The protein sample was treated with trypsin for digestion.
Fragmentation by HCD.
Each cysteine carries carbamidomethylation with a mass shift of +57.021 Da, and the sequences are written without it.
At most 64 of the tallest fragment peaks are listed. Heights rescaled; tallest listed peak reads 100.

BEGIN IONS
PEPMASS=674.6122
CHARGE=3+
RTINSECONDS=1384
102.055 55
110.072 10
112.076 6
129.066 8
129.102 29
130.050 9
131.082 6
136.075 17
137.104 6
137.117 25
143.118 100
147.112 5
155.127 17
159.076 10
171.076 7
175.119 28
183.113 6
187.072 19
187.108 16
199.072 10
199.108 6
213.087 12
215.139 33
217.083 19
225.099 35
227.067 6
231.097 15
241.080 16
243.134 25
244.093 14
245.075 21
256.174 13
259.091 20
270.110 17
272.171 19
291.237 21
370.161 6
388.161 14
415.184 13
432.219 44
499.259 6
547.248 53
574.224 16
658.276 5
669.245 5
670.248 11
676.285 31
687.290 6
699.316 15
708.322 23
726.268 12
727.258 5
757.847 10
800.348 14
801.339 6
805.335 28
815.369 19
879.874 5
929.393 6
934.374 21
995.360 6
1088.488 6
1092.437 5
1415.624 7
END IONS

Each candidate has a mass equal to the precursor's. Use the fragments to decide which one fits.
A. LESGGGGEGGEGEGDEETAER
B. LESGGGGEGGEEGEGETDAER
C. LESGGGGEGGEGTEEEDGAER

Answer C: LESGGGGEGGEGTEEEDGAER.

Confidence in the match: 99%
What each peak is: 175.119: y1 | 432.219: y4 | 547.248: y5 | 676.285: y6 | 805.335: y7 | 934.374: y8 | 1092.437: y10 | 243.134: b2 | 687.290: b8 | 801.339: b10 | 658.276: y6-H2O | 215.139: a2 | 244.093: int GGE | 102.055: Imm-E